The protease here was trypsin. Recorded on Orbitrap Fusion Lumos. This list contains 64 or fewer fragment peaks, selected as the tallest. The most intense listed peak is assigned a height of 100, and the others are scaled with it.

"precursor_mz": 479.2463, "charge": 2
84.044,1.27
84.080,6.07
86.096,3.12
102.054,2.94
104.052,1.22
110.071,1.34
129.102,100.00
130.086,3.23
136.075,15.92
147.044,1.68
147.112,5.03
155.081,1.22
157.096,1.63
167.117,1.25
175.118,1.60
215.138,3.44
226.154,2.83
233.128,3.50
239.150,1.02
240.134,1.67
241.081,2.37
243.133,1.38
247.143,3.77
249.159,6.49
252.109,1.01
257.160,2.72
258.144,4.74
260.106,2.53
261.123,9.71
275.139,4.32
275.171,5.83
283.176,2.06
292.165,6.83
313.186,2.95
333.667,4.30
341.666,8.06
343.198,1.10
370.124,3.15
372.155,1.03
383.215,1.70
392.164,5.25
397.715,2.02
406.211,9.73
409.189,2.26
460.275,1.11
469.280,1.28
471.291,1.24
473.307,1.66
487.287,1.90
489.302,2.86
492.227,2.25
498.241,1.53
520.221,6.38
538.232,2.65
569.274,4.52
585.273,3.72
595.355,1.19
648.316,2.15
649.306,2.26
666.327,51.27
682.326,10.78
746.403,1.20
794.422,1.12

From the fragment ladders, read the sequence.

In neutral form, the 2+ precursor at m/z 479.2463 has a mass of 956.478 Da.

y series, C-terminal end first, starting from the mass of water plus a proton (19.018):
y1 147.112: +128.094 = K
y2 275.171: +128.059 = Q
y3 406.211: +131.040 = M
y4 569.274: +163.063 = Y
y5 666.327: +97.053 = P
y6 794.422: +128.095 = K
Subtract the last y ion from the whole peptide (MH+): 163.06 = Y

Matched to YKPYMQK, 956.479 Da calc.

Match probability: 0.99
Identified fragments:
y1	147.112
y2	275.171
y3	406.211
y4	569.274
y5	666.327
y5(2+)	333.667
y6	794.422
y6(2+)	397.715
b2	292.165
y1-H2O	129.102
y1-NH3	130.086
y2-H2O	257.160
y2-NH3	258.144
y5-NH3	649.306
b2-NH3	275.139
int(PYM)	392.164
int(PYMQ)	520.221
immonium Q-NH3	84.044
immonium K-NH3	84.080
immonium M	104.052
immonium Y	136.075
Probable second peptide in the scan: YLPSDAHR (2+, m/z 479.74): y1 175.118, y3 383.215, y4 498.241, y5 585.273, y6 682.326